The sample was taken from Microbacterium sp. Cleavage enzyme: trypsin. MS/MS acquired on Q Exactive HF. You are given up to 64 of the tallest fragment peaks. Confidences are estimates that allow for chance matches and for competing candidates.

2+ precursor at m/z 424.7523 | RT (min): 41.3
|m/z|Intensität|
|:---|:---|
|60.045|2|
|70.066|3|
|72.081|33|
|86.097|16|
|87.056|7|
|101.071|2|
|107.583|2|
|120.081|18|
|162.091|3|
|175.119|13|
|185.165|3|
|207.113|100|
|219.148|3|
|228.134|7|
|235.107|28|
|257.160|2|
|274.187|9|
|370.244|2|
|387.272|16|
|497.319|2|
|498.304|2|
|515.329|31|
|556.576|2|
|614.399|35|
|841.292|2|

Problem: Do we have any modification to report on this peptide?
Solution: No modifications to list.

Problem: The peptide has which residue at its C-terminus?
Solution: Arginine, R.

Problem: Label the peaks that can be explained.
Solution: 175.12 = y1 | 274.19 = y2 | 387.27 = y3 | 515.33 = y4 | 614.40 = y5 | 235.11 = b2 | 257.16 = y2-NH3 | 370.24 = y3-NH3 | 497.32 = y4-H2O | 498.30 = y4-NH3 | 60.05 = a1 | 207.11 = a2 | 228.13 = int VQ | 72.08 = imm. V | 86.10 = imm. L/I | 101.07 = imm. Q | 120.08 = imm. F

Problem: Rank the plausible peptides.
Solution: SFVQIVR
Probability: 99%